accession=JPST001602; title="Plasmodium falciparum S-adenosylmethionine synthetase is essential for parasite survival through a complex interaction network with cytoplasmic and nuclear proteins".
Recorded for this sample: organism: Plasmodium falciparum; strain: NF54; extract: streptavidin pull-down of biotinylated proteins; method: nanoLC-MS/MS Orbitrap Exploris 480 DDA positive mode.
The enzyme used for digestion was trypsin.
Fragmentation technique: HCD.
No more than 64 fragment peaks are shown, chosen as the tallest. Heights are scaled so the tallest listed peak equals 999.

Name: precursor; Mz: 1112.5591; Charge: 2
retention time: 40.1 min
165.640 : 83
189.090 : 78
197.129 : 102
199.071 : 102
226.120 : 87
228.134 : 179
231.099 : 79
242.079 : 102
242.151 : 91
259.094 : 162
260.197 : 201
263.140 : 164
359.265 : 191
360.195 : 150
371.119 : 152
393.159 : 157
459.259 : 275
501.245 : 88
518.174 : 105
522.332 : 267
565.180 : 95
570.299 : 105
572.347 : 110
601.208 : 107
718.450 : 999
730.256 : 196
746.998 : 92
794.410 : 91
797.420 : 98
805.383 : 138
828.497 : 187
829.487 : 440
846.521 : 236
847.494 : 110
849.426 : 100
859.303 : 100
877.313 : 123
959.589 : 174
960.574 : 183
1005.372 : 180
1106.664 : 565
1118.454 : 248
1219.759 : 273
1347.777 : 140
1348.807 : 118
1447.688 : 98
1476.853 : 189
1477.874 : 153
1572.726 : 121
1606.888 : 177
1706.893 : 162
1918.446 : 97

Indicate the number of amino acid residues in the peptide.
Residue count: 19.

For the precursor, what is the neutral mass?
2223.104 Da = 2 × (m/z − 1.00728).

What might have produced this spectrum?
N[Deamidated]GSEETEEQLFIQPVYVLK (firm, 99%)

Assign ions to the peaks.
PV internal at 197.13 | QP internal at 226.12 | ET internal at 231.10 | b3-H2O+ at 242.08 | QL internal at 242.15 | EE internal at 259.09 | y2+ at 260.20 | VY internal at 263.14 | y3+ at 359.27 | PVY internal at 360.20 | b4-H2O+ at 371.12 | PVYV internal at 459.26 | b5+ at 518.17 | y4+ at 522.33 | PVYVL internal at 572.35 | b6-H2O+ at 601.21 | y6+ at 718.45 | b7-H2O+ at 730.26 | y7-NH3+ at 829.49 | y7+ at 846.52 | b8-H2O+ at 859.30 | b8+ at 877.31 | y8+ at 959.59 | b9+ at 1005.37 | y9+ at 1106.66 | b10+ at 1118.45 | y10+ at 1219.76 | y12+ at 1476.85

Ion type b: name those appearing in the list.
b5, b8, b9 and b10.

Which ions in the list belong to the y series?
y2, y3, y4, y6, y7, y8, y9, y10 and y12.